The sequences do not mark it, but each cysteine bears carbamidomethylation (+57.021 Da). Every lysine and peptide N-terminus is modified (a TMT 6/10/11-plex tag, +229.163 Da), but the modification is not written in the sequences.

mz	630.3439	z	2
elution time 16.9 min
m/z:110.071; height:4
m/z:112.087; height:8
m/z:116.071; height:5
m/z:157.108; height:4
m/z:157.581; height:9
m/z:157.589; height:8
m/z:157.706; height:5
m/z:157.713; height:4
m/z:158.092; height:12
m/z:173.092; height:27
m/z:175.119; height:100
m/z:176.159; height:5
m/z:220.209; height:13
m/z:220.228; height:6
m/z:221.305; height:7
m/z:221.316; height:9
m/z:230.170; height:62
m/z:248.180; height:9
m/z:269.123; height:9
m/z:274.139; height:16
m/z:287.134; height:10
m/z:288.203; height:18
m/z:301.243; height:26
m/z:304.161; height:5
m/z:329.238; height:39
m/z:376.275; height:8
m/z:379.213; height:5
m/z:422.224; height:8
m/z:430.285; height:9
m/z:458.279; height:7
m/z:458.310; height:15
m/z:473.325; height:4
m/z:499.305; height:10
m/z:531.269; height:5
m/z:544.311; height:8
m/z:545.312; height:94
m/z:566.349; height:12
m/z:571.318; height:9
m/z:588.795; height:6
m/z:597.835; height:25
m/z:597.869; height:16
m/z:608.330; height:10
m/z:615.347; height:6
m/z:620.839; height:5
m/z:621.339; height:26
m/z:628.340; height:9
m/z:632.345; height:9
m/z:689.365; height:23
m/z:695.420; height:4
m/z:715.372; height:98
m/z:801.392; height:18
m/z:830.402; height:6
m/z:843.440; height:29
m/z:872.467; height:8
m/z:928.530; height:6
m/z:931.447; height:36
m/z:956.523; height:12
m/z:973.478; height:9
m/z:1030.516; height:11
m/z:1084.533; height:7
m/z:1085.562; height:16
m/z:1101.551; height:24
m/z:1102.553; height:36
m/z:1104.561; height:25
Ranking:
1. VTDSGPGIER: 99%
Calculated monoisotopic mass: 1258.6720 Da
Precursor mass error: +1.0 ppm
Bond coverage: 8 of 9
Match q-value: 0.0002
Precursor neutral mass: 1258.673 Da
Ion assignments:
y1 175.119
y2 304.161
y5 571.318
y6 628.340
y7 715.372
y8 830.402
y9 931.447
b1 329.238
b2 430.285
b3 545.312
b4 632.345
b5 689.365
b7 843.440
b8 956.523
b9 1085.562
y1-H2O 157.108
y1-NH3 158.092
y2-NH3 287.134
a1 301.243
a8 928.530
p-H2O²⁺ 621.339
immonium R-NH3 112.087
intact tag 230.170

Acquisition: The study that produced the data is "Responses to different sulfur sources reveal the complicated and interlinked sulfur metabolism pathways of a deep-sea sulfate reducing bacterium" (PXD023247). Material from Oceanidesulfovibrio marinus was analysed. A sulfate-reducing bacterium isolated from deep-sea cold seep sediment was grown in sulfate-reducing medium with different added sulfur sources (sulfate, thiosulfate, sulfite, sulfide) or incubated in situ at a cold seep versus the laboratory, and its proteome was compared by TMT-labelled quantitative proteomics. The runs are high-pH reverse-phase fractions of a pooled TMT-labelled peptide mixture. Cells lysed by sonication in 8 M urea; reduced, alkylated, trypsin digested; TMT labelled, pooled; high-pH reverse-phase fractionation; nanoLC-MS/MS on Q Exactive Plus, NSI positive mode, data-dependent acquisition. Sample details: run type: fraction series; strain: CS1; material: cells. Proteins were cut into peptides with trypsin. Run on Q Exactive Plus, fragmented with HCD.